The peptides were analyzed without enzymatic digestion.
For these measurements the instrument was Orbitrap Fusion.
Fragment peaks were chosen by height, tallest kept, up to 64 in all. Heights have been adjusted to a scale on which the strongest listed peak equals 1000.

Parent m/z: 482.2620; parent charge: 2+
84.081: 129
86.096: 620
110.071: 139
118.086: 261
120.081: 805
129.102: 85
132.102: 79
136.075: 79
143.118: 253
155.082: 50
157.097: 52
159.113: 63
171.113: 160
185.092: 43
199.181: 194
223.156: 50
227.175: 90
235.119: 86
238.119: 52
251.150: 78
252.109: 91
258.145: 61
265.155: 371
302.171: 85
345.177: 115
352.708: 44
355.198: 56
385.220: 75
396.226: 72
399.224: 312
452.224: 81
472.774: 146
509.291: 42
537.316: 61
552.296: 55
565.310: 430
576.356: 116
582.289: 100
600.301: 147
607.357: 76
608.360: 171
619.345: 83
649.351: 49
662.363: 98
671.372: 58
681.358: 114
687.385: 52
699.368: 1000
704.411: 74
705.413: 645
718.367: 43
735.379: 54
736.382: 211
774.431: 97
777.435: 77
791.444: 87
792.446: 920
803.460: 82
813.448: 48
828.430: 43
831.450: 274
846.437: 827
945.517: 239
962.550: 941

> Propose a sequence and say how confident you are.
KTDPGTVFV (fairly confident) or KEVENVFV (doubtful)
More than one peptide fits the precursor and some of the fragments.

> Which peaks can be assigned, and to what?
699.368  b7+
846.437  b8+
120.081  immonium F
265.155  y2+
118.086  y1+
600.301  b6+
84.081  immonium K-NH3
345.177  b3+
681.358  b7-H2O+
582.289  b6-H2O+
619.345  y6+
258.145  int GTV
671.372  a7+
355.198  int PGTV
828.430  b8-H2O+

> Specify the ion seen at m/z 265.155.
The ion y2+ gives the peak at m/z 265.155; it corresponds to the last 2 residues (FV), charge 1+.

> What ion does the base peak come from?
Identity of m/z 699.368: b7+ - the first 7 residues (KTDPGTV), charge 1+.

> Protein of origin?
Large ribosomal subunit protein mL39 (MRPL39, Q9NYK5), residues 72 to 80.